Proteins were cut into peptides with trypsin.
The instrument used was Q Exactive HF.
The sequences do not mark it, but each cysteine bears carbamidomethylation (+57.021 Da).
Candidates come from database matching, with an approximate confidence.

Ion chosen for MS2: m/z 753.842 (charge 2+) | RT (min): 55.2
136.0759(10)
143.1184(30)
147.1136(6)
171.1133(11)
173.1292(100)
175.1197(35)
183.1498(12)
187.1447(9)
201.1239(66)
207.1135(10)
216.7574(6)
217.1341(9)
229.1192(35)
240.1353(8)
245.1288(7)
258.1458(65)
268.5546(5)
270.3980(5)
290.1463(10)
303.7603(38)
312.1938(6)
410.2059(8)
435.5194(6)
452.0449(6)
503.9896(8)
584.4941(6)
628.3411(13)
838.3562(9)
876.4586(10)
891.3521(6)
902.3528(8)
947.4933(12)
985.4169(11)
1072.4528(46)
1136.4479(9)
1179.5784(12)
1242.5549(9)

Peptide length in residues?
The peptide has 13 residues.

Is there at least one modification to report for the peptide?
Yes - oxidation on M7.

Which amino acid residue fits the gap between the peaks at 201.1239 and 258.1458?
Observed 57.0219, residue mass 57.0215, matched to glycine (G).

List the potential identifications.
SIGISFM(ox)GNYMDR (good) or SIGISFMGNYM(ox)DR (speculative)
Localization is not certain.

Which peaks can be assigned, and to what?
{"a2": 173.1292, "b2": 201.1239, "b3": 258.1458, "y9-CH4SO": 1072.4528, "y1": 175.1197, "internal-IG-CO": 143.1184, "y8-CH4SO": 985.4169, "internal-IG": 171.1133, "immonium Y": 136.0759, "y2": 290.1463, "y11-CH4SO": 1242.5549, "y7-CH4SO": 838.3562, "y9": 1136.4479, "b3-H2O": 240.1353, "y7": 902.3528}

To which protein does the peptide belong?
Peptidoglycan recognition protein 1 (LOC100071039, A0A5F5Q2T7), residues 124 to 136; the same sequence is also encoded elsewhere (other genes: 1).